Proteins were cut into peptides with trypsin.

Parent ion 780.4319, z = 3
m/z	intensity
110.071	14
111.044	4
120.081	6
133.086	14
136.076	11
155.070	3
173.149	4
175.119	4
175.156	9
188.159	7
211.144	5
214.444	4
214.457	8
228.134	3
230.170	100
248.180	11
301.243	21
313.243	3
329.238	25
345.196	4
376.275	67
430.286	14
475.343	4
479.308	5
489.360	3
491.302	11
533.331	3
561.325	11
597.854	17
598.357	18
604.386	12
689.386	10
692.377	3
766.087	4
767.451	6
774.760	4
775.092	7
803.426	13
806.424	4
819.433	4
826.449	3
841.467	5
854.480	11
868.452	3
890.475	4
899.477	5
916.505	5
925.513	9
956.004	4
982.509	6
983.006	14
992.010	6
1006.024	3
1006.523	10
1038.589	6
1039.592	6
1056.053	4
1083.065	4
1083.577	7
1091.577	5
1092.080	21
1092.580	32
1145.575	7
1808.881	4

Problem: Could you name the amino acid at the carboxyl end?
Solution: That is lysine (K).

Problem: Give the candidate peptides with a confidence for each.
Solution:
1. (+229.16)-VTMQNLNDRLASYLDK(+229.16) [99%]

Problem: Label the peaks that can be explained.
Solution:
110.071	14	?
111.044	4	?
120.081	6	?
133.086	14	?
136.076	11	immonium Y
155.070	3	?
173.149	4	?
175.119	4	?
175.156	9	?
188.159	7	?
211.144	5	?
214.444	4	?
214.457	8	?
228.134	3	int NL
230.170	100	intact tag
248.180	11	?
301.243	21	a1
313.243	3	?
329.238	25	b1
345.196	4	?
376.275	67	y1
430.286	14	b2
475.343	4	?
479.308	5	?
489.360	3	?
491.302	11	y2
533.331	3	a3
561.325	11	b3
597.854	17	y8(2+)
598.357	18	y8(2+) M+1
604.386	12	y3
689.386	10	b4
692.377	3	?
766.087	4	?
767.451	6	y4
774.760	4	p-NH3(3+)
775.092	7	p-NH3(3+) M+1
803.426	13	b5
806.424	4	?
819.433	4	?
826.449	3	?
841.467	5	?
854.480	11	y5
868.452	3	b13(2+)
890.475	4	?
899.477	5	b6-NH3
916.505	5	b6
925.513	9	y6
956.004	4	?
982.509	6	b15(2+)
983.006	14	?
992.010	6	?
1006.024	3	y15(2+)
1006.523	10	?
1038.589	6	?
1039.592	6	?
1056.053	4	?
1083.065	4	?
1083.577	7	?
1091.577	5	?
1092.080	21	?
1092.580	32	?
1145.575	7	b8
1808.881	4	?